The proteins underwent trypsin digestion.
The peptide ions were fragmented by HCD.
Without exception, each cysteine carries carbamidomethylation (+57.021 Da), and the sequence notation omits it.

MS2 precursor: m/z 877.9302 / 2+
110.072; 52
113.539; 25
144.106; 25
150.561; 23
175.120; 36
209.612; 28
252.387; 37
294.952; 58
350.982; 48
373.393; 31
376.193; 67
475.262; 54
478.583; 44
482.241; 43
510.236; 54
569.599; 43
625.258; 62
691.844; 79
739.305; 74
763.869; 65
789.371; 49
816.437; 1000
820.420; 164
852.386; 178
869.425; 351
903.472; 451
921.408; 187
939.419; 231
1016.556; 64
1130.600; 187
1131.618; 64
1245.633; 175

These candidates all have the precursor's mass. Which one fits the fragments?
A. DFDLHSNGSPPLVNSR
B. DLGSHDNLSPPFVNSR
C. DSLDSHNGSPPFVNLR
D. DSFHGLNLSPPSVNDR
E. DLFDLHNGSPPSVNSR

Option B: DLGSHDNLSPPFVNSR. Totals of matched b and y ions: 4 for A, 16 for B, 2 for C, 2 for D and 5 for E.

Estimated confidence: secure, 99%
Fragment ions: immonium H = 110.072, y1 = 175.120, y3 = 376.193, y4 = 475.262, a5 = 482.241, b5 = 510.236, b6 = 625.258, y12(2+) = 691.844, b7 = 739.305, y14(2+) = 763.869, y7 = 816.437, y15(2+) = 820.420, b8 = 852.386, precursor-NH3(2+) = 869.425, y8 = 903.472, b9-H2O = 921.408, b9 = 939.419, y9 = 1016.556, y10 = 1130.600, y11 = 1245.633